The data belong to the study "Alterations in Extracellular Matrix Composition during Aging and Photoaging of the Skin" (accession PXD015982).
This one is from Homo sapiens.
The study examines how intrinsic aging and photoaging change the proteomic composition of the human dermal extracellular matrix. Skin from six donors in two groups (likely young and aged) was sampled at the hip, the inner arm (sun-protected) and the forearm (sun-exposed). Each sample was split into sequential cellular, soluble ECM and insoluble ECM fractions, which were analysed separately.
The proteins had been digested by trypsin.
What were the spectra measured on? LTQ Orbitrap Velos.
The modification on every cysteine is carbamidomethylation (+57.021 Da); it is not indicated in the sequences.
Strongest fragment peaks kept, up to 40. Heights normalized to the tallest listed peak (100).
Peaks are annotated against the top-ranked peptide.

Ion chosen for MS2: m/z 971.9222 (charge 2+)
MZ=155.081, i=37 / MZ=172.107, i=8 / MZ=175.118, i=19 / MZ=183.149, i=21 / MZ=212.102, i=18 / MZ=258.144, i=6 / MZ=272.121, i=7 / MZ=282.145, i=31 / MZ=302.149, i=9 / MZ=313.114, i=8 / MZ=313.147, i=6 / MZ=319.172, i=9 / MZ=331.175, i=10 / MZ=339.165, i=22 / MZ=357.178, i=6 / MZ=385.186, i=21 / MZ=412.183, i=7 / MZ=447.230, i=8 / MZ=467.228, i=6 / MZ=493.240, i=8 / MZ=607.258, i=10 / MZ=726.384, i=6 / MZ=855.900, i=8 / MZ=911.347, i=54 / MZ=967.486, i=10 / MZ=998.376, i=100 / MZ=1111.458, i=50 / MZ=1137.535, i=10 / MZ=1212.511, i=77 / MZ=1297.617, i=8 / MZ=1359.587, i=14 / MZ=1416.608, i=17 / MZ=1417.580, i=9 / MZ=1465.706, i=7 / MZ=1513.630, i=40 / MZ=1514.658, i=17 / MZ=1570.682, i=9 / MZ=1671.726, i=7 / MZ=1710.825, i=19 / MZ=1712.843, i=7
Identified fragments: 175.118 = y1 +R, 319.172 = y3 +GS, 447.230 = y4 +Q, 607.258 = y5 +C, 911.347 = y8 +GSC, 998.376 = y9 +S, 1111.458 = y10 +L, 1212.511 = y11 +T, 1359.587 = y12 +F, 1416.608 = y13 +G, 1513.630 = y14 +P, 1570.682 = y15 +G, 1671.726 = y16 +T, 272.121 = b3 +DGV, 302.149 = y3-NH3, 412.183 = b5-H2O, 155.081 = internal GP, 212.102 = internal GPG, 258.144 = internal GVT, 313.147 = internal TGPG
Peptide call: DGVTGPGFTLSGSCCQGSR - 99%
Elemental formula: C77H123N25O30S2
Monoisotopic mass: 1941.8309 Da
Intensity explained: 68%